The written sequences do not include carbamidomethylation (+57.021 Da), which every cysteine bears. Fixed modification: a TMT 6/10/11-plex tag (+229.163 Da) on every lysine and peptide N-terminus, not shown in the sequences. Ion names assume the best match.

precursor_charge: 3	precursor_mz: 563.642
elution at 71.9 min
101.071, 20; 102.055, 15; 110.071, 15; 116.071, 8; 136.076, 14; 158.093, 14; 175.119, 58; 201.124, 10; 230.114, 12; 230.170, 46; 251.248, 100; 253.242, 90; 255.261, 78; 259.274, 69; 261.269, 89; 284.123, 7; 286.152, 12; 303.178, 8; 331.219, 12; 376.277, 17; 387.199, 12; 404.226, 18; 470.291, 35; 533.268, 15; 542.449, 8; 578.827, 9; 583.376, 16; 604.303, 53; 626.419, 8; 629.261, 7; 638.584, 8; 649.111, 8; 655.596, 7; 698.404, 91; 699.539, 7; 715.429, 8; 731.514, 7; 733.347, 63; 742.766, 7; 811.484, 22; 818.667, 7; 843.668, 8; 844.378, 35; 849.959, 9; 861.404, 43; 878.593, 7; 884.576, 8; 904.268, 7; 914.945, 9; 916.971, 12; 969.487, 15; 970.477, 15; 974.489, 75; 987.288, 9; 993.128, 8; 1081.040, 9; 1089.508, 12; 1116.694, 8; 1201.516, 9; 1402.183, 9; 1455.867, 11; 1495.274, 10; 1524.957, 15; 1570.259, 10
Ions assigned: 175.12 = y1 +R | 303.18 = y2 +Q | 404.23 = y3 +T | 533.27 = y4 +E | 604.30 = y5 +A | 733.35 = y6 +E | 861.40 = y7 +Q | 974.49 = y8 +L | 1089.51 = y9 +D | 331.22 = b1 +T | 715.43 = b4 +RID | 578.83 = b8^2 | 158.09 = y1-17 | 286.15 = y2-17 | 387.20 = y3-17 | 844.38 = y7-17 | 470.29 = b2-17 | 583.38 = b3-17 | 698.40 = b4-17 | 811.48 = b5-17 | 230.11 = int TQ | 101.07 = immonium Q | 102.06 = immonium E | 230.17 = cleaved tag
Best match: TRIDLQEAETQR
Confidence in the match: confident, 99%
Molecular formula: C67[13C]4H122N21[15N]O25; Calculated monoisotopic mass: 1687.9056 Da; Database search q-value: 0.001; From protein: Coiled-coil domain-containing protein 39 (MGAL_10B087466, A0A8B6DXB5); Taxon: Mytilus galloprovincialis; Precursor neutral mass: 1687.904 Da

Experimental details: This sample is of Mytilus galloprovincialis origin. Proteins were proteolysed with trypsin. Which instrument? LTQ Orbitrap Elite.